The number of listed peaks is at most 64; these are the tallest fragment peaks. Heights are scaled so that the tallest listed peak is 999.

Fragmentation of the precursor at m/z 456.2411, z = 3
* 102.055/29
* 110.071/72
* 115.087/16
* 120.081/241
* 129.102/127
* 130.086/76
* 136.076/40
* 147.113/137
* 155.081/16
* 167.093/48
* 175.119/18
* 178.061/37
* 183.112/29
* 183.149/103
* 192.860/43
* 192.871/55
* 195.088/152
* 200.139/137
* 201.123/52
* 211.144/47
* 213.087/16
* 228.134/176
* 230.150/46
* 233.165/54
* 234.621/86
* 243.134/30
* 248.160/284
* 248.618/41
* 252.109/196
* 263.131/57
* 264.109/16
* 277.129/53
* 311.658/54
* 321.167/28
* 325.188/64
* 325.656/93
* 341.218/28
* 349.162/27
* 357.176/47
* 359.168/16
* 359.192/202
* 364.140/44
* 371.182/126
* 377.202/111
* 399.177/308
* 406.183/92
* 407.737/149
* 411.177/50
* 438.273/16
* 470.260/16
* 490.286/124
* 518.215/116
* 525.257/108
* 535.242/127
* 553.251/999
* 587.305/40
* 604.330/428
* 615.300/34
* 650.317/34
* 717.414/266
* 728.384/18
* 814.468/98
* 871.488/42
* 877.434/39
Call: GHGFPGPLNIETK
Posterior probability: 99%
Modifications: none | Formula: C62H95N17O18 | Monoisotopic mass: 1365.7041 Da | Mass error: -1.9 ppm | Backbone bonds with an ion: 11 of 12 | Precursor neutral mass: 1365.701 Da | Residues the ladder does not order: G1-H2
Peak identities:
* 102.055/29 [Imm-E]
* 110.071/72 [Imm-H]
* 115.087/16 [n/a]
* 120.081/241 [Imm-F]
* 129.102/127 [y1-H2O]
* 130.086/76 [y1-NH3]
* 136.076/40 [n/a]
* 147.113/137 [y1]
* 155.081/16 [int PG]
* 167.093/48 [a2]
* 175.119/18 [n/a]
* 178.061/37 [n/a]
* 183.112/29 [n/a]
* 183.149/103 [int PL-CO]
* 192.860/43 [n/a]
* 192.871/55 [n/a]
* 195.088/152 [b2]
* 200.139/137 [int LN-CO]
* 201.123/52 [n/a]
* 211.144/47 [int PL]
* 213.087/16 [n/a]
* 228.134/176 [int LN]
* 230.150/46 [y2-H2O]
* 233.165/54 [n/a]
* 234.621/86 [n/a]
* 243.134/30 [int IE]
* 248.160/284 [y2]
* 248.618/41 [b5++]
* 252.109/196 [b3]
* 263.131/57 [n/a]
* 264.109/16 [n/a]
* 277.129/53 [b6++]
* 311.658/54 [n/a]
* 321.167/28 [n/a]
* 325.188/64 [int PLN]
* 325.656/93 [b7++]
* 341.218/28 [int LNI]
* 349.162/27 [n/a]
* 357.176/47 [int NIE]
* 359.168/16 [int GFPG]
* 359.192/202 [y3-H2O]
* 364.140/44 [n/a]
* 371.182/126 [a4]
* 377.202/111 [y3]
* 399.177/308 [b4]
* 406.183/92 [n/a]
* 407.737/149 [y7++]
* 411.177/50 [n/a]
* 438.273/16 [int PLNI]
* 470.260/16 [int LNIE]
* 490.286/124 [y4]
* 518.215/116 [n/a]
* 525.257/108 [a6]
* 535.242/127 [b6-H2O]
* 553.251/999 [b6]
* 587.305/40 [y5-NH3]
* 604.330/428 [y5]
* 615.300/34 [n/a]
* 650.317/34 [n/a]
* 717.414/266 [y6]
* 728.384/18 [n/a]
* 814.468/98 [y7]
* 871.488/42 [y8]
* 877.434/39 [b9]

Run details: Sampled organism(s): Homo sapiens. The sample: extract: depleted plasma, basic reversed-phase peptide fraction; fraction: 2. The peptide ions were fragmented by HCD.